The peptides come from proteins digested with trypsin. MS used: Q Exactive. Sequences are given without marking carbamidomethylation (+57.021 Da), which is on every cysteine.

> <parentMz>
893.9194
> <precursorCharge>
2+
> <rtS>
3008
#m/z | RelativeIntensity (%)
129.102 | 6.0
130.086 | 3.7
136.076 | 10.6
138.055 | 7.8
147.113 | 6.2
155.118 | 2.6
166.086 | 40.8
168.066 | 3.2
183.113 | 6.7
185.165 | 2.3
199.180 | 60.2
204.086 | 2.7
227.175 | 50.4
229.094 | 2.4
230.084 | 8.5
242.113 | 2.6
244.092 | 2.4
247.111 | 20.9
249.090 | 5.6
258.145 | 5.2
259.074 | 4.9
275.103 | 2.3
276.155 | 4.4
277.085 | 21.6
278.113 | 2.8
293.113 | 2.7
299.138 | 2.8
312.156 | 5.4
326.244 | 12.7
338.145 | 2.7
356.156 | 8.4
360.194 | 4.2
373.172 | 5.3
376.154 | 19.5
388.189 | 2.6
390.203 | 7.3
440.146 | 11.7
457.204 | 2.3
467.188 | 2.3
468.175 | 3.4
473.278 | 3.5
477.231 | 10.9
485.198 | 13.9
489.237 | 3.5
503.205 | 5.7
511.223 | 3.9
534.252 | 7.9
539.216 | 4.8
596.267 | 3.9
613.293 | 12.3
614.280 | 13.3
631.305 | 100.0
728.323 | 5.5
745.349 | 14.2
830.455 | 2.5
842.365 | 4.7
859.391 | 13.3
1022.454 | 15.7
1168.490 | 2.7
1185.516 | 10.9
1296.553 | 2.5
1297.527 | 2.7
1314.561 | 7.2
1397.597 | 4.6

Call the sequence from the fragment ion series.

Given a precursor m/z of 893.9194 and a charge of 2+, the neutral mass equals 1785.824 Da.

The y series is read from the C-terminus and starts from water plus a proton (19.018):
y1 147.113: +128.095 = K
y2 276.155: +129.042 = E
y3 390.203: +114.048 = N
y4 477.231: +87.028 = S
y5 534.252: +57.021 = G
y6 631.305: +97.053 = P
y7 745.349: +114.044 = N
y8 859.391: +114.042 = N
y9 1022.454: +163.063 = Y
y10 1185.516: +163.062 = Y
y11 1314.561: +129.045 = E
End of the y ladder to MH+: 472.27 = an open gap

b series | from N-terminus | start H+ (1.007):
b2 227.175: +226.168 = tentatively L/I + L/I
b3 326.244: +99.069 = V
b4 473.278: +147.034 = M(+15.99)

Putting the steps together: [226.168]VM(+15.99)EYYNNPGSNEK. This is not a full sequence.

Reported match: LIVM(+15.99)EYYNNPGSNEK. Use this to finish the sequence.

LI weighs 226.168, for the gap of 226.168.
Peptide mass: 1785.824 Da (calculated).

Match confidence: 99%
Peak annotations: 129.102 -> y1-H2O; 130.086 -> y1-NH3; 136.076 -> Y immonium; 147.113 -> y1; 199.180 -> a2; 227.175 -> b2; 229.094 -> internal NN; 242.113 -> internal PGS; 244.092 -> internal NE; 247.111 -> internal VM(+15.99); 249.090 -> internal M(+15.99)E-CO; 258.145 -> y2-H2O; 259.074 -> internal M(+15.99)E-H2O; 275.103 -> internal EY-H2O; 276.155 -> y2; 277.085 -> internal M(+15.99)E; 278.113 -> internal YN; 293.113 -> internal EY; 326.244 -> b3; 356.156 -> internal NPGS; 360.194 -> internal IVM(+15.99); 376.154 -> internal VM(+15.99)E; 390.203 -> y3; 440.146 -> internal M(+15.99)EY; 473.278 -> b4; 477.231 -> y4; 485.198 -> internal PGSNE; 489.237 -> internal IVM(+15.99)E; 534.252 -> y5; 539.216 -> internal VM(+15.99)EY; 613.293 -> y6-H2O; 614.280 -> y6-NH3; 631.305 -> y6; 728.323 -> y7-NH3; 745.349 -> y7; 842.365 -> y8-NH3; 859.391 -> y8; 1022.454 -> y9; 1168.490 -> y10-NH3; 1185.516 -> y10; 1296.553 -> y11-H2O; 1297.527 -> y11-NH3; 1314.561 -> y11; 1397.597 -> y12-CH4SO